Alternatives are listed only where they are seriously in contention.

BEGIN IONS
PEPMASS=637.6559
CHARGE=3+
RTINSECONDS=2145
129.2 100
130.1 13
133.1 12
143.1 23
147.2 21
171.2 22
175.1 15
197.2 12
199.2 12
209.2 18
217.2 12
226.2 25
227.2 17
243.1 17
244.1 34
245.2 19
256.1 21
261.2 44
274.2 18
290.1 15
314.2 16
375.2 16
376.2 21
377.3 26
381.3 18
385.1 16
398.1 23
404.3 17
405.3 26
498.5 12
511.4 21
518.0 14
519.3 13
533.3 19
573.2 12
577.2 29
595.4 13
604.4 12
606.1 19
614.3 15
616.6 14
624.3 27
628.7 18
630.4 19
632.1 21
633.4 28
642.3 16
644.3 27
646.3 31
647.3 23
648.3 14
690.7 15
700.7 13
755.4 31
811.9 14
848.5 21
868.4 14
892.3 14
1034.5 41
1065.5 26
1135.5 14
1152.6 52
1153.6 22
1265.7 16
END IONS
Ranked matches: {"KDSAMLLSGC(cam)SHLLHNK": "99%"}
Modified residues: carbamidomethylation on C10 | Elemental formula: C80H135N25O25S2 | Monoisotopic mass: 1909.9502 Da | Precursor error: -2.3 ppm | Matched intensity: 51% | Bonds covered: 12 of 16 | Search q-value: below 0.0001 | Protein match: UDP-glucuronosyltransferase 1A1 (UGT1A1, P22309) | Neutral mass: 1909.946 Da | Order not shown by the fragments: S3-A4, M5-L6, G9-C10, S11-H12
Identified fragments: {"y1-H2O": 129.2, "y10": 1152.6, "y2": 261.2, "b2": 244.1, "b6": 646.3, "y13(2+)": 755.4, "y10(2+)": 577.2, "y11(2+)": 633.4, "b12(2+)": 644.3, "y5": 624.3, "y9": 1065.5, "b2-H2O": 226.2, "y3": 398.1, "y10+i": 1153.6, "y4(2+)": 256.1, "y4": 511.4, "y7": 848.5, "y1": 147.2, "b5 or y9(2+)": 533.3, "y6(2+) or y3-NH3": 381.3, "y2-H2O": 243.1, "b3-NH3": 314.2, "y11": 1265.7, "y10(3+) or b4-NH3": 385.1, "y16(2+)": 892.3}

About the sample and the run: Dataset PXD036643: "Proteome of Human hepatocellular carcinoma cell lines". Species: Homo sapiens. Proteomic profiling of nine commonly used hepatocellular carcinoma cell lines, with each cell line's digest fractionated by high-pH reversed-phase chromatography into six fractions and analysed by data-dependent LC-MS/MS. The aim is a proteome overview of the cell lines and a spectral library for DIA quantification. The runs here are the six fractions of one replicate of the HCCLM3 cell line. Peptides were generated by digestion with trypsin. Fragment spectra were generated by HCD and measured on Q Exactive HF. Fragment tolerance: 0.5 m/z.